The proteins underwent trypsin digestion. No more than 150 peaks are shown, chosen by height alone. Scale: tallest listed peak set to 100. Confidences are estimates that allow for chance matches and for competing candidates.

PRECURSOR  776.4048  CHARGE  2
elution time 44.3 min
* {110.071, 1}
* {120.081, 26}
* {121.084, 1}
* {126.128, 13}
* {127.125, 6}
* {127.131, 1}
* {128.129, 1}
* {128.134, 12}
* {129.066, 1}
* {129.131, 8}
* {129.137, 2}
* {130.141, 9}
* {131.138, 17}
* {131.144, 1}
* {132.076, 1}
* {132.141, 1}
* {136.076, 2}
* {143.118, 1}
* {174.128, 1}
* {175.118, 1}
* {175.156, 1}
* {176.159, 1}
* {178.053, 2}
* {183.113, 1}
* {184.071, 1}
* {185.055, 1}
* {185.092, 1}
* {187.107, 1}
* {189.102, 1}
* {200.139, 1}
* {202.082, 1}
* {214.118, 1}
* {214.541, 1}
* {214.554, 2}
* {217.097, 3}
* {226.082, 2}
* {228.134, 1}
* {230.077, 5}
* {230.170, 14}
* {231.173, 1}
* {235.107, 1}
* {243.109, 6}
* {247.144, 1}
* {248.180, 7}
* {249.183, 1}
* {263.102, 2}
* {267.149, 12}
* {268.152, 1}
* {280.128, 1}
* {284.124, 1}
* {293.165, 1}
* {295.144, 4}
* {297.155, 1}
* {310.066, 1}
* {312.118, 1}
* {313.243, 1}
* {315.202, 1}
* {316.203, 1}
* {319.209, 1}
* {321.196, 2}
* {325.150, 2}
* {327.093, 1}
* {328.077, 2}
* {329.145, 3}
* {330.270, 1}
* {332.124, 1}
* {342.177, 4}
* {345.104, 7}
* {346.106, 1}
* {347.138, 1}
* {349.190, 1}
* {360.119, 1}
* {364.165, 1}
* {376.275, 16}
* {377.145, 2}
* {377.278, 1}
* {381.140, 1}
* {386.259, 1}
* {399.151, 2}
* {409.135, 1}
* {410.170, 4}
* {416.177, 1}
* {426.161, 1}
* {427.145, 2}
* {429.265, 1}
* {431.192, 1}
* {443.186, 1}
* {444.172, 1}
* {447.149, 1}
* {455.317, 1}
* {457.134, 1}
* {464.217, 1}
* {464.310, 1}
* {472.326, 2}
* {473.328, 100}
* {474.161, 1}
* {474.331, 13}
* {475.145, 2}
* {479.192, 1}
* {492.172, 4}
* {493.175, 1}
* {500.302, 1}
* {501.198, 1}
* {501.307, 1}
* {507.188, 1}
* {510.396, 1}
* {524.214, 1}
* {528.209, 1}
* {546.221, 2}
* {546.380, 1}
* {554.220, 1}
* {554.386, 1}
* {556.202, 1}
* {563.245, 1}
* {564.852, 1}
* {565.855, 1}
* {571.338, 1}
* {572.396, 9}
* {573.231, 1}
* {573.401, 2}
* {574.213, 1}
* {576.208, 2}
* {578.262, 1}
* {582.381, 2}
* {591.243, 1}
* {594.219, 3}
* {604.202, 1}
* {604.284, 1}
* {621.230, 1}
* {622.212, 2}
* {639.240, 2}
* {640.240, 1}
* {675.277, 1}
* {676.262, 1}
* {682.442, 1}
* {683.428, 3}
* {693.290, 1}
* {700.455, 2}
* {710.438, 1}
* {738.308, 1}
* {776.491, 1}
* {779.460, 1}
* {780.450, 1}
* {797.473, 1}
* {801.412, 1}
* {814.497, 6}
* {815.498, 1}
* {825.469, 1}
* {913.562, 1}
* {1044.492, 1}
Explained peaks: 120.081 [imm(F)] | 121.084 [imm(F) iso1] | 126.128 [reporter ion] | 127.125 [reporter ion] | 127.131 [reporter ion] | 128.129 [reporter ion] | 128.134 [reporter ion] | 129.131 [reporter ion] | 129.137 [reporter ion] | 130.141 [reporter ion] | 131.138 [reporter ion] | 131.144 [reporter ion] | 132.141 [reporter ion iso1] | 200.139 [int QV-CO] | 202.082 [int DN-CO] | 214.118 [int VN] | 228.134 [int QV] | 230.077 [int DN] | 230.170 [whole tag] | 231.173 [whole tag iso1] | 235.107 [int FD-CO] | 243.109 [int NQ] | 263.102 [int FD] | 267.149 [a2] | 268.152 [a2 iso1] | 295.144 [b2] | 329.145 [int NDV] | 342.177 [int VNQ] | 345.104 [int DND] | 346.106 [int DND iso1] | 376.275 [y1] | 377.145 [int FDN] | 377.278 [y1 iso1] | 410.170 [b3] | 443.186 [int NDVN] | 444.172 [int DNDV] | 455.317 [y2-H2O] | 473.328 [y2] | 474.331 [y2 iso1] | 492.172 [int FDND] | 493.175 [int FDND iso1] | 507.188 [b4-NH3] | 524.214 [b4] | 554.386 [y3-H2O] | 572.396 [y3] | 573.401 [y3 iso1] | 621.230 [b5-H2O] | 622.212 [b5-NH3] | 639.240 [b5] | 640.240 [b5 iso1] | 682.442 [y4-H2O] | 683.428 [y4-NH3] | 700.455 [y4] | 738.308 [b6] | 797.473 [y5-NH3] | 814.497 [y5] | 815.498 [y5 iso1] | 913.562 [y6]
Peptide call: FFDNDVNQVPK[+229.1629]
Est. probability: 0.99
Other candidates: nothing close
Mods: a TMT 6/10/11-plex tag on K11
Molecular formula: C68[13C]4H107N16[15N]O21
Mass error: +1.2 ppm
Cleavages seen: 9 of 10
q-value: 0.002